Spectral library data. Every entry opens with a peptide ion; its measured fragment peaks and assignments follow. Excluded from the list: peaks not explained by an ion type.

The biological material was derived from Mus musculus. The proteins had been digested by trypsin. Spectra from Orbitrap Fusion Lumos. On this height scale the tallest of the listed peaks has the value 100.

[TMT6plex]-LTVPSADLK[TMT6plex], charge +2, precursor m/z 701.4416
201.1238 2 int TV
230.1707 100 cleaved tag
315.2602 14 a1+
343.2551 21 b1+
371.1570 5 int PSAD
376.2767 35 y1+
416.3080 5 a2+
426.2924 6 b2-H2O+
444.3028 39 b2+
471.3504 3 y2-H2O+
489.3610 28 y2+
515.3766 10 a3+
525.3612 5 b3-H2O+
543.3715 17 b3+
604.3882 4 y3+
675.4213 4 y4+
727.4571 2 b5+
762.4578 5 y5+
780.4833 3 b6-H2O+
841.4980 2 y6-H2O+
859.5099 34 y6+
913.5203 6 b7+
958.5785 4 y7+
1059.6266 5 y8+
Confidence: 99%

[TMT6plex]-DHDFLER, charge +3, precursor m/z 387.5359
120.0809 37 Imm-F
157.1087 6 y1-H2O+
158.0924 18 y1-NH3+
175.1190 100 y1+
230.1702 34 cleaved tag
232.6262 6 b2-H2O++
235.1077 11 int DF-CO
241.6317 16 b2++
263.1024 5 int DF
286.1510 6 y2-H2O+
287.1354 9 y2-NH3+
299.1453 9 b3++
304.1619 13 y2+
345.1973 61 b1+
417.2454 18 y3+
454.2614 5 a2+
482.2559 7 b2+
564.3144 13 y4+
597.2830 11 b3+
Confidence: 99%

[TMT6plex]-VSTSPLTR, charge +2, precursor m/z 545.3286
158.0927 20 y1-NH3+
175.1193 78 y1+
183.1496 8 int PL-CO
211.1444 7 int PL
230.1707 100 cleaved tag
259.1406 22 y2-NH3+
276.1671 6 y2+
301.2443 23 a1+
312.1924 9 int PLT
329.2393 26 b1+
416.2713 14 b2+
469.2777 24 y4-NH3+
486.3041 14 y4+
489.3242 4 a3+
499.3085 6 b3-H2O+
517.3193 20 b3+
536.3223 9 precursor-H2O++
536.8225 10 precursor-H2O++ 13C
573.3366 7 y5+
576.3563 12 a4+
586.3405 30 b4-H2O+
604.3511 80 b4+
674.3842 8 y6+
761.4159 44 y7+
786.4929 14 a6+
814.4879 25 b6+
Confidence: 99%